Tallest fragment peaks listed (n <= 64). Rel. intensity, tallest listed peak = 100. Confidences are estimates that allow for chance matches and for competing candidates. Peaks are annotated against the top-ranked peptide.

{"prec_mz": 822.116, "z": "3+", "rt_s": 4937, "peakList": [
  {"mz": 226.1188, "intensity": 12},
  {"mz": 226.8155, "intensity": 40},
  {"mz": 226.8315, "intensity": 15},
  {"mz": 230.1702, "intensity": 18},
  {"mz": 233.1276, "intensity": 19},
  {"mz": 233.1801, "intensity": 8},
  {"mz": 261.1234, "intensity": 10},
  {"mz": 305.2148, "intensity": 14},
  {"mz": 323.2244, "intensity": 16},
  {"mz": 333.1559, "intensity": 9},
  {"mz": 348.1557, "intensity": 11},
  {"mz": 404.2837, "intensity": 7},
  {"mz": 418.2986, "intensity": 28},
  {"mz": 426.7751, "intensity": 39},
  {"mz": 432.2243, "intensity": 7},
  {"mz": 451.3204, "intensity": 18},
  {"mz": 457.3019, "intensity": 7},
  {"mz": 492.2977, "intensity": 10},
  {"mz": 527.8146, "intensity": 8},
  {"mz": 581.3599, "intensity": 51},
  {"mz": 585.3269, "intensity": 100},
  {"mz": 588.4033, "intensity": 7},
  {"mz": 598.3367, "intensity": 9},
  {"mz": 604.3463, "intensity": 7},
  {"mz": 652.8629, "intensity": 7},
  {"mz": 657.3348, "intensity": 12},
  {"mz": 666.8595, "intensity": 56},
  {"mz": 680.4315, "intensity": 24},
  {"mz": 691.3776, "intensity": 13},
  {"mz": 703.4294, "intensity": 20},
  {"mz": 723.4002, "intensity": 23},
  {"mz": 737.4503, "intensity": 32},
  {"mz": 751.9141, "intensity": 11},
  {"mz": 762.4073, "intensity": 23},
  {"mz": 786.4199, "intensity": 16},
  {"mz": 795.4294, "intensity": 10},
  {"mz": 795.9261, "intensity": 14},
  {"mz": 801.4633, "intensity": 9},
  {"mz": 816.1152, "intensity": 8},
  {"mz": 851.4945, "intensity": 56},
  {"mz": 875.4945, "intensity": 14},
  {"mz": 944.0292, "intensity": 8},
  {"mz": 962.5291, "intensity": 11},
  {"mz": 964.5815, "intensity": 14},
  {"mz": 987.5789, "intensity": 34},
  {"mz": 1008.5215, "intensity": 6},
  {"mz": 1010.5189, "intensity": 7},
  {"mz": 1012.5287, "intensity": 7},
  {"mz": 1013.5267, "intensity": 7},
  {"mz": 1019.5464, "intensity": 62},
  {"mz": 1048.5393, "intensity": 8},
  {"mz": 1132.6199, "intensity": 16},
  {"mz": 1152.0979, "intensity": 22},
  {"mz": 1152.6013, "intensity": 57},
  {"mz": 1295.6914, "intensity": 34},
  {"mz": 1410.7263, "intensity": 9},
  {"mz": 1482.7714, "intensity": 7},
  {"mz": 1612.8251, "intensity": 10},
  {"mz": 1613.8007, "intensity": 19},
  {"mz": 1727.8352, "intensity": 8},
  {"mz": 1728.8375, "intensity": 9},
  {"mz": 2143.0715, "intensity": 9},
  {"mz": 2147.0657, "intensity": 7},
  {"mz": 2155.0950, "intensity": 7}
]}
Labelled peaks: 604.3463 y5, 691.3776 y6 +S, 762.4073 y7 +A, 875.4945 y8 +L, 962.5291 y9 +S, 1019.5464 y10 +G, 1132.6199 y11 +I, 1295.6914 y12 +Y, 1410.7263 y13 +D, 1727.8352 y16 +DMA, 426.7751 b2++ +(tmtpro)-K(tmtpro)D, 492.2977 b3++ +M, 527.8146 b4++ +A, 585.3269 b5++ +D, 666.8595 b6++ +Y, 723.4002 b7++ +I, 751.9141 b8++ +G, 795.4294 b9++ +S, 786.4199 b9-H2O++, 816.1152 parent-H2O+++, 305.2148 tag ion, 795.9261 b9++ iso1, 1728.8375 y16 iso1
Putative peptide: (tmtpro)-K(tmtpro)DMADYIGSLASTSLQR (99%)
Modifications: a TMTpro tag on the N-terminus and a TMTpro tag on K1; Backbone bonds with an ion: 12 of 16; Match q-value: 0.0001; Source protein: Serine aminopeptidase S33 domain-containing protein (Bd0878, Q6MPH6); Position in protein: 336-352

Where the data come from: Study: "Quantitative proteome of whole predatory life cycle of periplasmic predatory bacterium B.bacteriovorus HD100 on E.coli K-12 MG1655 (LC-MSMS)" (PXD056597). Sample from Bdellovibrio bacteriovorus HD100. The sample: strain: HD100 and K-12 MG1655; material: cell pellet; genotype: wild type; medium: Ca/HEPES buffer. enzyme=trypsin. Instrument used: Orbitrap Fusion Lumos.